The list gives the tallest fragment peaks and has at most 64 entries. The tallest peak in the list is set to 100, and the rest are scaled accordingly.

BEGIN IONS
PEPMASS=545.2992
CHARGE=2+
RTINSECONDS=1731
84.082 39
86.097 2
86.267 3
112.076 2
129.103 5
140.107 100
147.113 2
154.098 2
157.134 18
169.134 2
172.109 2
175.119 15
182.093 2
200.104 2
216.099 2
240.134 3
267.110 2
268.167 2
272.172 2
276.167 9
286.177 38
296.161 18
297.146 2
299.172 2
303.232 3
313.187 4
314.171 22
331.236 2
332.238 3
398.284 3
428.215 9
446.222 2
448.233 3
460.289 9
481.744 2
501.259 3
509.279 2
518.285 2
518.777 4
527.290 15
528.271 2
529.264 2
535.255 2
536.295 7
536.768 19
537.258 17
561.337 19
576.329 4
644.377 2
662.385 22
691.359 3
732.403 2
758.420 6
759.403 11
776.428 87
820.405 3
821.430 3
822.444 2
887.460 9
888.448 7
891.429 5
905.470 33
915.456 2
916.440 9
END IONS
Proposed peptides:
1. K[+56.0262]ENTTK[+56.0262]TR - 0.90
Mods: propionylation on K1 and propionylation on K6 | Chemical formula: C45H80N14O17 | Share of listed intensity explained: 54% | Taxon: Homo sapiens | Residues the ladder does not order: none
What each peak is:
m/z 157.134: a1
m/z 175.119: y1
m/z 216.099: internal NT
m/z 276.167: y2
m/z 286.177: a2
m/z 296.161: b2-H2O
m/z 297.146: b2-NH3
m/z 314.171: b2
m/z 428.215: b3
m/z 460.289: y3
m/z 529.264: b4
m/z 536.295: precursor-H2O^2
m/z 561.337: y4
m/z 644.377: y5-H2O
m/z 662.385: y5
m/z 758.420: y6-H2O
m/z 759.403: y6-NH3
m/z 776.428: y6
m/z 887.460: y7-H2O
m/z 888.448: y7-NH3
m/z 905.470: y7

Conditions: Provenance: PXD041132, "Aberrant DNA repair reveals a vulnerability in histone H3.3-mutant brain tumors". The biological material was derived from Homo sapiens. Experimental condition: strain: U2OS; material: cells (histone gel bands from total extract). Peptides were generated by digestion with trypsin. Mass spectrometer: Q Exactive HF. Fragmentation method: HCD.